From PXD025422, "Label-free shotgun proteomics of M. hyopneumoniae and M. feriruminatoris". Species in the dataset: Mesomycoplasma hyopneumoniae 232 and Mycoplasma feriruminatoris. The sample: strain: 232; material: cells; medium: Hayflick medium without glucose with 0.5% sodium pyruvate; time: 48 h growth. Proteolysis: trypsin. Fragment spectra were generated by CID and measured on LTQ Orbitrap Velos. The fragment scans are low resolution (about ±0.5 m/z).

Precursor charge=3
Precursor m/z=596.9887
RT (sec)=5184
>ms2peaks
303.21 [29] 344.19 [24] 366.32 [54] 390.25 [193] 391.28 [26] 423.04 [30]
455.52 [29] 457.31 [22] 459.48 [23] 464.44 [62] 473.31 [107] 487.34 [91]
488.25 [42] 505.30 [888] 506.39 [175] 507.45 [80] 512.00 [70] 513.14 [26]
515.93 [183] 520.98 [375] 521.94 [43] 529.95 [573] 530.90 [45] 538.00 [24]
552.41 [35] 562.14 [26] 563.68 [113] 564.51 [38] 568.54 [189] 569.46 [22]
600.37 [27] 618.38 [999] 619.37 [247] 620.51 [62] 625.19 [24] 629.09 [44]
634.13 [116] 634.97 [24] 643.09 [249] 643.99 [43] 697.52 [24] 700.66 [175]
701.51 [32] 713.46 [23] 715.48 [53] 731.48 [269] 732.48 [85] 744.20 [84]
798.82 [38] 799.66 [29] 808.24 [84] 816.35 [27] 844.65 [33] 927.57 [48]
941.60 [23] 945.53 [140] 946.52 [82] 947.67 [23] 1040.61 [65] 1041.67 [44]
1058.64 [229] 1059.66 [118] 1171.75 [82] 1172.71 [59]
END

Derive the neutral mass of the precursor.
In daltons, 1787.944, from (m/z − 1.00728) × 3.

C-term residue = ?
It is arginine (R).

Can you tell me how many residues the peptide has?
Number of residues: 15.

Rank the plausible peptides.
LSHYTITELLLDSQR 99%

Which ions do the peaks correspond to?
303.21 -> y2 | 366.32 -> y6²⁺ | 390.25 -> y3 | 391.28 -> y3 iso1 | 423.04 -> y7²⁺ | 473.31 -> b8²⁺ or a4 | 487.34 -> y8²⁺ | 505.30 -> y4 | 506.39 -> y4 iso1 | 520.98 -> b9-H2O²⁺ | 529.95 -> b9²⁺ | 538.00 -> y9²⁺ | 600.37 -> y5-H2O | 618.38 -> y5 | 619.37 -> y5 iso1 | 634.13 -> b11-H2O²⁺ | 643.09 -> b11²⁺ | 700.66 -> b12²⁺ | 713.46 -> y6-H2O | 715.48 -> b6 | 731.48 -> y6 | 732.48 -> y6 iso1 | 744.20 -> b13²⁺ | 808.24 -> b14²⁺ | 844.65 -> y7 | 945.53 -> b8 | 946.52 -> b8 iso1 | 1040.61 -> b9-H2O | 1041.67 -> b9-H2O iso1 | 1058.64 -> b9 | 1059.66 -> b9 iso1 | 1171.75 -> b10 | 1172.71 -> b10 iso1

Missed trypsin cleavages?
Missed cleavages: none.